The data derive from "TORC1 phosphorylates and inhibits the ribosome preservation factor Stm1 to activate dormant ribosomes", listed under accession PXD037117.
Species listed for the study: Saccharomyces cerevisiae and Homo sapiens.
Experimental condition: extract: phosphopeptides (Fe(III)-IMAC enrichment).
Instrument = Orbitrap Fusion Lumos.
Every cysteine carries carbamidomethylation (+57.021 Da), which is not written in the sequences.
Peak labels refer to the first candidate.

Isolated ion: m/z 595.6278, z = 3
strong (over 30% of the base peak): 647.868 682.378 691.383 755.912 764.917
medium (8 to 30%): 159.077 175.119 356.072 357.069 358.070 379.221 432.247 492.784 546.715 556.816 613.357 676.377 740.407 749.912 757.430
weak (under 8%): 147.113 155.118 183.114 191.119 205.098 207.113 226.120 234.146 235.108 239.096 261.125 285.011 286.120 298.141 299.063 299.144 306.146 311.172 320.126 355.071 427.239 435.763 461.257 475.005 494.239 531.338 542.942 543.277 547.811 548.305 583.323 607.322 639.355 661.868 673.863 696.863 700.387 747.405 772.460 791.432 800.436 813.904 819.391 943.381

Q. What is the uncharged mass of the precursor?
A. 1783.862 Da, calculated as (m/z − 1.00728) × 3.

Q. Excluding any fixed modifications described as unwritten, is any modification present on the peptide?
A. Yes; phosphorylation on S5.

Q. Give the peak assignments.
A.
mz,ion
175.119,y1 +R
531.338,y4 +SLR
757.430,y6 +PE
379.221,y6(2+)
435.763,y7(2+) +I
492.784,y8(2+) +N
556.816,y9(2+) +Q
613.357,y10(2+) +L
696.863,y11(2+) +S(ph)
813.904,y13(2+) +FS
542.942,y13(3+)
159.077,b2 +SA
306.146,b3 +F
740.407,y6-NH3
547.811,y9-H2O(2+)
548.305,y9-NH3(2+)
647.868,y11-H3PO4(2+)
691.383,y12-H3PO4(2+)
764.917,y13-H3PO4(2+)
800.436,y14-H3PO4(2+)
207.113,FS-CO internal
235.108,FS internal
583.323,PESLR internal
543.277,y13(3+) 13C

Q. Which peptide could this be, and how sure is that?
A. SAFSS(ph)LQNIPESLRR
P(correct): 0.99
Other possibilities: none in contention